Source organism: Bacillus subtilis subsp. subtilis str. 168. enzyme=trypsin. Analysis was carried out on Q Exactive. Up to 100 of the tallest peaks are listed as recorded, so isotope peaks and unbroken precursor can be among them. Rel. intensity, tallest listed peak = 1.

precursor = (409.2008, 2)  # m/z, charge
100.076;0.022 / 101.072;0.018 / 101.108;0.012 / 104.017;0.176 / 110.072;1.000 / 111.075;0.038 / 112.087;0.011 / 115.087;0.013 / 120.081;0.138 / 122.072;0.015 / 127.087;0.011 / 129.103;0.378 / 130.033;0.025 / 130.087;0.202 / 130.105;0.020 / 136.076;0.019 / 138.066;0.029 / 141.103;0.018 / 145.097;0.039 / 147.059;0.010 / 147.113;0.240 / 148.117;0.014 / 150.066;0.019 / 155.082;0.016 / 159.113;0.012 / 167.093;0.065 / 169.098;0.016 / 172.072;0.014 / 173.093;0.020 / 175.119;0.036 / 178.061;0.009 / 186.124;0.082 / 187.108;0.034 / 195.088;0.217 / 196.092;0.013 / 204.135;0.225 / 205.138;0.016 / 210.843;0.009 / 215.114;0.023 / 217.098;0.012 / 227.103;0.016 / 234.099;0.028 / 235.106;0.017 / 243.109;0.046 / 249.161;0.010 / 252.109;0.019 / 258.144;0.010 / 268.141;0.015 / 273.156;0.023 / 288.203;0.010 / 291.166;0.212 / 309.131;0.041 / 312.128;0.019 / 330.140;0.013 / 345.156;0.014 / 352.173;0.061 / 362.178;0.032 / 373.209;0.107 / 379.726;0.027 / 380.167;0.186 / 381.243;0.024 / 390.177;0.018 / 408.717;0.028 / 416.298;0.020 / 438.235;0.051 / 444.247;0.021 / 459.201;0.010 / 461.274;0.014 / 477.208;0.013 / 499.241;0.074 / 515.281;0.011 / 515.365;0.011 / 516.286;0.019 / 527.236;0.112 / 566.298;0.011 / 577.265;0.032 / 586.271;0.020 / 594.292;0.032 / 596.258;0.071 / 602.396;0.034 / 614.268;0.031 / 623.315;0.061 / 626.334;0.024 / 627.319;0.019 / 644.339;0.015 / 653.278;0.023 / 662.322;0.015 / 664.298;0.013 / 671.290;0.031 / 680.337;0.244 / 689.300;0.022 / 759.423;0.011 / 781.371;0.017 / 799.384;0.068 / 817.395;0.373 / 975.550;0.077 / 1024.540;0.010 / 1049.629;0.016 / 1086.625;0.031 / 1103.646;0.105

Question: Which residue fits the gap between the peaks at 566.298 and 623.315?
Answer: Here the gap is 57.017, a match for glycine (G) with its residue mass of 57.021.

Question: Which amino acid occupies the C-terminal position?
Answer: K (lysine).

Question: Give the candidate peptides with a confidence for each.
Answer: HGGGAFSGK (almost certain, 99%)

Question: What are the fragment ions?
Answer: 110.072 is imm. H, 129.103 is y(1)-H2O, 817.395 is p, 680.337 is y(8), 147.113 is y(1), 204.135 is y(2), 195.088 is b(2), 291.166 is y(3), 130.087 is y(1)-NH3, 380.167 is b(5), 120.081 is imm. F, 527.236 is b(6), 186.124 is y(2)-H2O, 499.241 is a(6), 596.258 is b(7)-H2O, 167.093 is a(2), 623.315 is y(7), 352.173 is a(5), 438.235 is y(4), 243.109 is internal-GGGA, 309.131 is b(4), 111.075 is imm. H 13C, 187.108 is y(2)-NH3, 614.268 is b(7), 671.290 is b(8), 234.099 is b(3)-H2O, 653.278 is b(8)-H2O, 273.156 is y(3)-H2O, 130.105 is y(1)-H2O 13C, 586.271 is a(7), 252.109 is b(3), 235.106 is internal-FS, 205.138 is y(2) 13C, 662.322 is y(8)-H2O, 148.117 is y(1) 13C, 172.072 is internal-GGG, 196.092 is b(2) 13C, 101.108 is imm. K, 217.098 is internal-FS-H2O, 566.298 is y(6)